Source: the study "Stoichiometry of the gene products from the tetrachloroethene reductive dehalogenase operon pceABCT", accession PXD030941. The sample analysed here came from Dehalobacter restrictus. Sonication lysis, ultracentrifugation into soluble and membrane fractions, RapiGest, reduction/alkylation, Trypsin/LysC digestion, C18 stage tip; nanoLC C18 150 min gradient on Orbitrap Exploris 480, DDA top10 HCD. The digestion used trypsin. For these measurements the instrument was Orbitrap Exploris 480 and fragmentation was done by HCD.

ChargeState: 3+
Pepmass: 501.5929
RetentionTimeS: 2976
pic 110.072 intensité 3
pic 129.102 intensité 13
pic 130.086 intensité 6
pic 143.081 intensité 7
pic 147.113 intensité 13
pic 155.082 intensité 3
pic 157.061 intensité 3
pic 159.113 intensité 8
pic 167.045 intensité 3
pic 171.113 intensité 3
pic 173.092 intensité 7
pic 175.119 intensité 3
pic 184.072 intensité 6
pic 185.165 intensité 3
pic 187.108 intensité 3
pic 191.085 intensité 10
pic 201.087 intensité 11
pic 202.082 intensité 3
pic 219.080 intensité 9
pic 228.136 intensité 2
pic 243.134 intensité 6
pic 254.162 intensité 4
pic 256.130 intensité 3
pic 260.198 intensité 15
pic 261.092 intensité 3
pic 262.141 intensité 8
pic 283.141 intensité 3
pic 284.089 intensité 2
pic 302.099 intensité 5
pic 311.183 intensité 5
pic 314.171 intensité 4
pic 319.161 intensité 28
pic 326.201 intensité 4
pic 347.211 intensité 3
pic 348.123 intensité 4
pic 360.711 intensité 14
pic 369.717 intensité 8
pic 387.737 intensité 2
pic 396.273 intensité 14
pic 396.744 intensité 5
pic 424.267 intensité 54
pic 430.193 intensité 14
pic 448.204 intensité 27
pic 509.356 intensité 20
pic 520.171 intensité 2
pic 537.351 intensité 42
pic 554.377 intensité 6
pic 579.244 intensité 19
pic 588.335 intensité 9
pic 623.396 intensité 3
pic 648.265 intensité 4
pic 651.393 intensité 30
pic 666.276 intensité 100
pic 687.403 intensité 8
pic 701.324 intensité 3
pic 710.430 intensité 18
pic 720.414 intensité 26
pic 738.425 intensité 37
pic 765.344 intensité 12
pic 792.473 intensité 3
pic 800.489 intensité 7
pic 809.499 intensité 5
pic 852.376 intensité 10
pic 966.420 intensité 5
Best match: RPGLINSVSMEGDK
P(correct): 99%
Other contenders: none
Elemental formula: C62H107N19O22S
Calculated mass: 1501.7559 Da
Precursor error: +0.7 ppm
Neutral mass: 1501.757 Da
Stretches of unproven order: R1-P2
Marked peaks: 129.102 y1-18, 130.086 y1-17, 147.113 y1, 155.082 int. PG, 159.113 int. SV-28, 171.113 int. GL, 184.072 int. NS-18, 187.108 int. SV, 191.085 int. SM-28, 202.082 int. NS, 219.080 int. SM, 228.136 int. IN, 254.162 b2, 261.092 int. ME, 262.141 y2, 284.089 int. EGD-18, 302.099 int. EGD, 311.183 b3, 319.161 y3, 326.201 b6^2, 348.123 int. SME, 360.711 b7-18^2, 369.717 b7^2, 396.273 a4, 424.267 b4, 430.193 y4-18, 448.204 y4, 509.356 a5, 537.351 b5, 579.244 y5, 623.396 a6, 648.265 y6-18, 651.393 b6, 666.276 y6, 710.430 a7, 720.414 b7-18, 738.425 b7, 765.344 y7, 852.376 y8, 966.420 y9
Looks chimeric with: AELVAAVAEK [z=2] - 201.087 b2, 314.171 b3, 588.335 y6, 687.403 y7, 800.489 y8